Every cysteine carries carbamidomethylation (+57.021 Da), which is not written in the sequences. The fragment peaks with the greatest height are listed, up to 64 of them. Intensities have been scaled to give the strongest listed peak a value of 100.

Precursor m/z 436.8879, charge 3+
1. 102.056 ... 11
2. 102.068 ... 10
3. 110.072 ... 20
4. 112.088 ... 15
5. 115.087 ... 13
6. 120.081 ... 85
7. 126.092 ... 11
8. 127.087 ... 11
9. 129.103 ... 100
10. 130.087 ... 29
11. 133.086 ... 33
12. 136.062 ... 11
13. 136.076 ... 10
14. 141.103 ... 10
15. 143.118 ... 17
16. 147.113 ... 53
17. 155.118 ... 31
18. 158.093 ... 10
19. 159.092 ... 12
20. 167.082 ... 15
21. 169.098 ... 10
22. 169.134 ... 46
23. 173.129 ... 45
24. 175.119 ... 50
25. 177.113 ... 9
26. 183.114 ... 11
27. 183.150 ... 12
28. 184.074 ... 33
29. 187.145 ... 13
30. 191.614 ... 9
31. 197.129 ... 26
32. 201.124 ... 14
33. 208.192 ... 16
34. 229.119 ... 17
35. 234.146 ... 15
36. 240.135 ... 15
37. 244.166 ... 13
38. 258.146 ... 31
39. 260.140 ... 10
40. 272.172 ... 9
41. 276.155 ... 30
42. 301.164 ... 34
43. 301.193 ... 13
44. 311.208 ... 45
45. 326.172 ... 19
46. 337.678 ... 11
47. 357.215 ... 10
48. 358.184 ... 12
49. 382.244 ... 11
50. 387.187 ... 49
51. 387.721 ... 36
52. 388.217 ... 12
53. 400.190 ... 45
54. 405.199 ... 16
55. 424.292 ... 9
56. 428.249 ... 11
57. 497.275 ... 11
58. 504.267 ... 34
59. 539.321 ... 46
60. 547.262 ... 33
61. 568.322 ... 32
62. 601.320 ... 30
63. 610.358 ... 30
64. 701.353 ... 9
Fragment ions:
Imm-E 102.056
y1-H2O 129.103
y1-NH3 130.087
y1 147.113
b2-H3PO4 183.114
y2-H2O 258.146
y2 276.155
y5(2+) 301.164
b3-H3PO4 311.208
int PVE 326.172
int KLD 357.215
y3-H2O 387.187
y3 405.199
b4-H3PO4 424.292
int KLDA 428.249
y4 504.267
b5-H3PO4 539.321
y5 601.320
b6-H3PO4 610.358
Leading candidate: S(+79.97)LKLDAPVEEK (99%)
Modified residues: phosphorylation on S1
Formula: C54H94N13O22P
Error: +3.4 ppm
Share of listed intensity explained: 40%
Cleavages seen: 5 of 10
Residues the ladder does not order: S1-A6

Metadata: Sample species: Neurospora crassa. Sample details: strain: FGSC 2489; genotype: wild type; medium: Vogel's salts, pre-grown on 2% sucrose; treatment: cellobiose; dose: 0.5%; time: 2 minute; extract: IMAC phosphopeptide enrichment. Acquired on Q Exactive.